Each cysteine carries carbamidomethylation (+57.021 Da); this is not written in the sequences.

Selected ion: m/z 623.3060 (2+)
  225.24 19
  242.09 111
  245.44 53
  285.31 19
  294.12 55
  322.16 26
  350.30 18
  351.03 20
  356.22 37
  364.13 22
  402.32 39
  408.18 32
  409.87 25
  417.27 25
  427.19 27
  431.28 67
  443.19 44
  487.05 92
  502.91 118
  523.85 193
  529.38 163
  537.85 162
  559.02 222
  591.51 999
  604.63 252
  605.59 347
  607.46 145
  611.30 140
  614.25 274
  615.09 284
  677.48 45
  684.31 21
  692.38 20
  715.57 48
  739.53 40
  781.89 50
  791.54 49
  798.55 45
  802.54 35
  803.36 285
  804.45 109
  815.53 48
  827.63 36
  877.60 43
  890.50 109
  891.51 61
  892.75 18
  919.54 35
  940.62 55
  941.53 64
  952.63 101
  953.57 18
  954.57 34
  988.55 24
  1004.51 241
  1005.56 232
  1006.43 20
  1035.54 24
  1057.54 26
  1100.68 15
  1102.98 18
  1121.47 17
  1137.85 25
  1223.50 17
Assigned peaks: 225.24 b2-NH3, 242.09 b2, 294.12 y2, 356.22 b3, 402.32 y6++, 431.28 y3, 443.19 b4, 502.91 y8++, 614.25 precursor-H2O++, 798.55 b7-NH3, 803.36 y6, 804.45 y6 iso1, 815.53 b7, 890.50 y7, 891.51 y7 iso1, 952.63 b8, 953.57 b8 iso1, 1004.51 y8
Match: IQNSPQFHM(ox)K (confident, 99%)
Mods: oxidation on M9
Molecular formula: C54H84N16O16S
Theoretical neutral mass: 1244.5972 Da
Share of listed intensity explained: 29%
Bond coverage: 5 of 9
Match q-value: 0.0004
Order not shown by the fragments: I1-Q2, P5-F7, M9-K10

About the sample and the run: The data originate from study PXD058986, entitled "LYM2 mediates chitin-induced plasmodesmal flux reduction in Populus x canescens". Sample: Populus tremula x Populus alba. Experimental condition: strain: INRA 717-1B4; material: leaf; extract: chitin bead affinity pull-down, SDS-PAGE gel slice in-gel tryptic digest. The proteins underwent trypsin digestion. The mass spectrometer used for acquisition was LTQ Orbitrap Velos. Low-resolution MS/MS; allow 0.5 m/z on fragment masses.